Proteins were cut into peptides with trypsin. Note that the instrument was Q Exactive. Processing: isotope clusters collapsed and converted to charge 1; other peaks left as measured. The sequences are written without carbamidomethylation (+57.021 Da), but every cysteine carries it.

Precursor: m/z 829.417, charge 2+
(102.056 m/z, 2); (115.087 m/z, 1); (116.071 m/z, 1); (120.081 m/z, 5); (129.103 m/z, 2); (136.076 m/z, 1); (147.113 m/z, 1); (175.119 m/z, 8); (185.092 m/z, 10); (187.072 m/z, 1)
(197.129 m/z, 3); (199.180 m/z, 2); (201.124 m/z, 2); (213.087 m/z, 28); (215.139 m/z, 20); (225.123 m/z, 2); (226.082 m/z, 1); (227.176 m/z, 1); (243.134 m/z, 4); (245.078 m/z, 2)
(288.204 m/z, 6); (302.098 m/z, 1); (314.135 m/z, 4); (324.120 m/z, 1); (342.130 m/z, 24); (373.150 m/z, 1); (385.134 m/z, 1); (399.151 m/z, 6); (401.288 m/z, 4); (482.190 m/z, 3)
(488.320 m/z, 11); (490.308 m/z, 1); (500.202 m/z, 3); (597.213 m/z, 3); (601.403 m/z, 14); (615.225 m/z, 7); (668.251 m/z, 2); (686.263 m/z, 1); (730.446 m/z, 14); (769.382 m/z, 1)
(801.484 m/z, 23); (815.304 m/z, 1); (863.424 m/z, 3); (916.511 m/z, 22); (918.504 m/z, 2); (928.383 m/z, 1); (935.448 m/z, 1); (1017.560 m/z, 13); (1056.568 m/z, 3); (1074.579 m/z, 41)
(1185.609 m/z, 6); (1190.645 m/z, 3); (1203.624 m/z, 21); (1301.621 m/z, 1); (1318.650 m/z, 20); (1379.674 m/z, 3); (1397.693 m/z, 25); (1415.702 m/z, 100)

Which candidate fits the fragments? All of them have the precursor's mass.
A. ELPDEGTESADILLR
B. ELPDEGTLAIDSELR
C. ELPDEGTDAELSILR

Candidate C.

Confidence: high, 99%
Ions assigned:
- a(1), 102.056
- y(1), 175.119
- internal-PD-28, 185.092
- internal-EG, 187.072
- internal-IL-28, 199.180
- internal-LS, 201.124
- internal-PD, 213.087
- a(2), 215.139
- b(2)-18, 225.123
- internal-IL, 227.176
- b(2), 243.134
- internal-DE, 245.078
- y(2), 288.204
- internal-DEG, 302.098
- internal-PDE-18, 324.120
- internal-PDE, 342.130
- internal-PDEG, 399.151
- y(3), 401.288
- y(4), 488.320
- internal-PDEGT, 500.202
- y(5), 601.403
- internal-PDEGTD, 615.225
- y(6), 730.446
- y(7), 801.484
- y(8), 916.511
- b(9), 928.383
- y(9), 1017.560
- y(10)-18, 1056.568
- y(10), 1074.579
- y(11)-18, 1185.609
- y(11), 1203.624
- y(12)-17, 1301.621
- y(12), 1318.650
- y(13)-18, 1397.693
- y(13), 1415.702